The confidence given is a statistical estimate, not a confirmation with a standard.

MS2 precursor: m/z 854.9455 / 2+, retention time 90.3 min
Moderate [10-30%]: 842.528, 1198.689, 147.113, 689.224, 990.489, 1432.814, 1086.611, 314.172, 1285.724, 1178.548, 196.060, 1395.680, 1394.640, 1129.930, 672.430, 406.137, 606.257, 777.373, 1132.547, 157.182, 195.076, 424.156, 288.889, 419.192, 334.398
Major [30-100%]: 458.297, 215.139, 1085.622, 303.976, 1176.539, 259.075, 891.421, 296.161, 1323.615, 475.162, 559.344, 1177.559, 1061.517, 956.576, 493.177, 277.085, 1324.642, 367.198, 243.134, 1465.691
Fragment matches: y1 +K = 147.113, y4 +PTL = 458.297, y5 +T = 559.344, y6 +L = 672.430, y8 +GL = 842.528, y9 +N = 956.576, y10 +E = 1085.622, y11 +I = 1198.689, y12 +S = 1285.724, y13 +F = 1432.814, b2 +EM[Oxidation] = 277.085, b3 +F = 424.156, b2-H2O = 259.075, b3-H2O = 406.137, b4-H2O = 493.177, b5-H2O = 606.257, b10-H2O = 1132.547
Top hit: EM[Oxidation]FSIENGLLTPTLK (prob. 0.99)
PTMs: oxidation on M2 | Explained intensity: 40% | Bond coverage: 10 of 14 | Protein's organism: Danio rerio | Measured neutral mass: 1707.876 Da | Residues the ladder does not order: E1-M2, G8-L9, P12-L14
Another precursor seems to contribute: EIAAFDAVNDESWLK (2+), giving b2 = 243.134, b3 = 314.172, y6 = 777.373, y7 = 891.421, y8 = 990.489, y11 = 1323.615, y13 = 1465.691

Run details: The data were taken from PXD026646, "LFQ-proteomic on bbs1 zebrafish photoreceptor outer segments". Sampled organism(s): Danio rerio. Sample conditions: material: photoreceptor outer segments (retina); genotype: wild type sibling; time: adult, 5 months; extract: sucrose gradient enriched outer segments. Digest: trypsin. The spectra come from Q Exactive HF, and fragmentation was by HCD.